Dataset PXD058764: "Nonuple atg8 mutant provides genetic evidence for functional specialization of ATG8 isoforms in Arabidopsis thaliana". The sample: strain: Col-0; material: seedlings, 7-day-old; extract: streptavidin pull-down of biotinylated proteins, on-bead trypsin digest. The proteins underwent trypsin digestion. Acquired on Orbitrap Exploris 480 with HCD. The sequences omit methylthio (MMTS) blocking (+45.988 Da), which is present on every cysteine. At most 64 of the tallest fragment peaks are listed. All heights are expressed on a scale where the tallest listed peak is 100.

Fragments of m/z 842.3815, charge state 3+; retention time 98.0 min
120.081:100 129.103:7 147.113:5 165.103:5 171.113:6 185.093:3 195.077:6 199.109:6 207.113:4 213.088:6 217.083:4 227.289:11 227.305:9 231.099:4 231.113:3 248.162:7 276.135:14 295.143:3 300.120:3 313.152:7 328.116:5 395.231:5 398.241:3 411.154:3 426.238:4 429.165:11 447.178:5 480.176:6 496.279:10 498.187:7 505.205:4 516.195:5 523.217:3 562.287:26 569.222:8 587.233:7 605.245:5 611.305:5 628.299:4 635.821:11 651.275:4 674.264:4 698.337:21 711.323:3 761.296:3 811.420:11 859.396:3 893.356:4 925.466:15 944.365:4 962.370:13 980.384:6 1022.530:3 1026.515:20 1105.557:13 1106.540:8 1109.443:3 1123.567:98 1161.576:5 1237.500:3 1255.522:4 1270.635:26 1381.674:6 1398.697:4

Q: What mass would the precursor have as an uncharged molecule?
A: The value is 2524.123 Da, the product of (m/z − 1.00728) and 3.

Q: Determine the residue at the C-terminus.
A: Lysine [K].

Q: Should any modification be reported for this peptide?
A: Modifications to report: none.

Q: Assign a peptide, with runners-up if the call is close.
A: ETDTSASSGGSFQFPTNLSDTFTK, probability 99%

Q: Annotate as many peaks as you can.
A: [(120.08, "F immonium"), (129.10, "y1-H2O"), (147.11, "y1"), (171.11, "internal PT-CO"), (199.11, "internal PT"), (213.09, "b2-H2O"), (217.08, "internal TD"), (231.10, "b2"), (248.16, "y2"), (276.14, "internal FQ"), (295.14, "internal PTN-H2O"), (313.15, "internal PTN"), (328.12, "b3-H2O"), (395.23, "y3"), (426.24, "internal PTNL"), (429.17, "b4-H2O"), (447.18, "b4"), (496.28, "y4"), (516.20, "b5-H2O"), (562.29, "y10(2+)"), (587.23, "b6-H2O"), (605.25, "b6"), (611.31, "y5"), (628.30, "internal PTNLSD"), (635.82, "y11(2+)"), (674.26, "b7-H2O"), (698.34, "y6"), (761.30, "b8-H2O"), (811.42, "y7"), (893.36, "b10"), (925.47, "y8"), (962.37, "b11-H2O"), (980.38, "b11"), (1026.52, "y9"), (1105.56, "y10-H2O"), (1106.54, "y10-NH3"), (1109.44, "b12-H2O"), (1123.57, "y10"), (1237.50, "b13-H2O"), (1255.52, "b13"), (1270.64, "y11"), (1381.67, "y12-NH3"), (1398.70, "y12")]

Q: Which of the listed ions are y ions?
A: y1, y2, y3, y4, y5, y6, y7, y8, y9, y10, y11 and y12.